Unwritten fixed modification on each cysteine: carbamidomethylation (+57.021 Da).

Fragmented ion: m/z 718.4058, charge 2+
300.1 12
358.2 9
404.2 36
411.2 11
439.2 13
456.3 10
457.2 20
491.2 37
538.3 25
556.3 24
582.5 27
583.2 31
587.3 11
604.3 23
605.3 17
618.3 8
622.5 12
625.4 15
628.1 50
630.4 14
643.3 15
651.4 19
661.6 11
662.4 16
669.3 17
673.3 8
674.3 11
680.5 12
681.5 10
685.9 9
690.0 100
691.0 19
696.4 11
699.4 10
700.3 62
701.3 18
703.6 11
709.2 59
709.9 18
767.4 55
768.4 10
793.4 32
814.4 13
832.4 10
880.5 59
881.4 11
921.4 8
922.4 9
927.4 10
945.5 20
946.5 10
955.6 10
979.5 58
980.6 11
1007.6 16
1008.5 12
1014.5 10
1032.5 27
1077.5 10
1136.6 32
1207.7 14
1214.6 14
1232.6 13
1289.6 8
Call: VEDIVIYLSSLGK (confidence 99%)
Mods: none
Elemental formula: C66H110N14O21
Calculated monoisotopic mass: 1434.7970 Da
Precursor mass error: +0.0 ppm
Intensity explained: 48%
Bonds covered: 9 of 12
Neutral mass: 1434.797 Da
Termini: one end was not made by the enzyme
Order taken from the database: V1-E2, D3-I4, S10-L11
Matched peaks:
300.1 12 ?
358.2 9 ?
404.2 36 y4
411.2 11 ?
439.2 13 b4-H2O
456.3 10 ?
457.2 20 b4
491.2 37 y5
538.3 25 b5-H2O
556.3 24 b5
582.5 27 ?
583.2 31 ?
587.3 11 y6-NH3
604.3 23 y6
605.3 17 ?
618.3 8 ?
622.5 12 ?
625.4 15 ?
628.1 50 ?
630.4 14 ?
643.3 15 ?
651.4 19 b6-H2O
661.6 11 ?
662.4 16 ?
669.3 17 b6
673.3 8 ?
674.3 11 ?
680.5 12 ?
681.5 10 ?
685.9 9 ?
690.0 100 ?
691.0 19 ?
696.4 11 ?
699.4 10 ?
700.3 62 ?
701.3 18 ?
703.6 11 ?
709.2 59 precursor-H2O++
709.9 18 ?
767.4 55 y7
768.4 10 y7 iso1
793.4 32 ?
814.4 13 b7-H2O
832.4 10 b7
880.5 59 y8
881.4 11 y8 iso1
921.4 8 ?
922.4 9 ?
927.4 10 b8-H2O
945.5 20 b8
946.5 10 b8 iso1
955.6 10 ?
979.5 58 y9
980.6 11 y9 iso1
1007.6 16 ?
1008.5 12 ?
1014.5 10 b9-H2O
1032.5 27 b9
1077.5 10 ?
1136.6 32 ?
1207.7 14 y11
1214.6 14 b11-H2O
1232.6 13 b11
1289.6 8 b12

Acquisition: The sample: run type: standard; material: synthetic tryptic peptide pool. Spectra from Orbitrap Fusion ETD, fragmentation method CID. The fragment scans are low resolution (about ±0.5 m/z). The peptides are synthetic standards.